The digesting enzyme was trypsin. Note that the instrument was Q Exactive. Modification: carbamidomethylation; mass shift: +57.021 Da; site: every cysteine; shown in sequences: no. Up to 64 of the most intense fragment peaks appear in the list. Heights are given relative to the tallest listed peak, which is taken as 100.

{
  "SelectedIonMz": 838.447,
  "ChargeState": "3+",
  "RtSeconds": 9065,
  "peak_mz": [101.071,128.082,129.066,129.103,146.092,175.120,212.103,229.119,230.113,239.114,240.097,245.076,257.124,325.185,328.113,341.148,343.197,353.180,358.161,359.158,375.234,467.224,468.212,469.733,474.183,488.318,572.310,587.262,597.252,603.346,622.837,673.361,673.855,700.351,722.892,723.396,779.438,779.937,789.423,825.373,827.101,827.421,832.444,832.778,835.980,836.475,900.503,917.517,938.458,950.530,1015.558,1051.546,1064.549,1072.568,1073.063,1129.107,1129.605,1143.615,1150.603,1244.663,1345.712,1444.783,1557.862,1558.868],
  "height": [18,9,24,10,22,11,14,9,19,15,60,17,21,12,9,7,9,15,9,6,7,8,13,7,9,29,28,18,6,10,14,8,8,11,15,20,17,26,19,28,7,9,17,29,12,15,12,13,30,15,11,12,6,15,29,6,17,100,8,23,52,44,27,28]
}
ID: QQIDETQIIVTTPEKWDIVTR
Reliability: firm, 99%
Elemental formula: C111H181N29O37
Marked peaks:
101.071	a(1)
175.120	y(1)
212.103	internal TQ-H2O
229.119	internal ID
230.113	internal TQ
239.114	b(2)-H2O
240.097	b(2)-NH3
245.076	internal DE
257.124	b(2)
325.185	internal TQI-H2O
341.148	internal ETQ-H2O
343.197	internal TQI
353.180	b(3)-NH3
358.161	internal IDE
359.158	internal ETQ
375.234	y(3)
467.224	b(4)-H2O
468.212	b(4)-NH3
474.183	internal DETQ
488.318	y(4)
572.310	y(9)²⁺
597.252	b(5)-NH3
603.346	y(5)
622.837	y(10)²⁺
673.361	y(11)²⁺
722.892	y(12)²⁺
723.396	y(12)²⁺ isotope
779.438	y(13)²⁺
779.937	y(13)²⁺ isotope
789.423	y(6)
825.373	b(7)-H2O
832.444	precursor-H2O³⁺
832.778	precursor-NH3³⁺
835.980	y(14)²⁺
836.475	y(14)²⁺ isotope
900.503	y(7)-NH3
917.517	y(7)
938.458	b(8)-H2O
950.530	y(16)²⁺
1051.546	b(9)-H2O
1072.568	y(18)²⁺
1073.063	y(18)²⁺ isotope
1129.107	y(19)²⁺
1143.615	y(9)
1150.603	b(10)-H2O
1244.663	y(10)
1345.712	y(11)
1444.783	y(12)
1557.862	y(13)
1558.868	y(13) isotope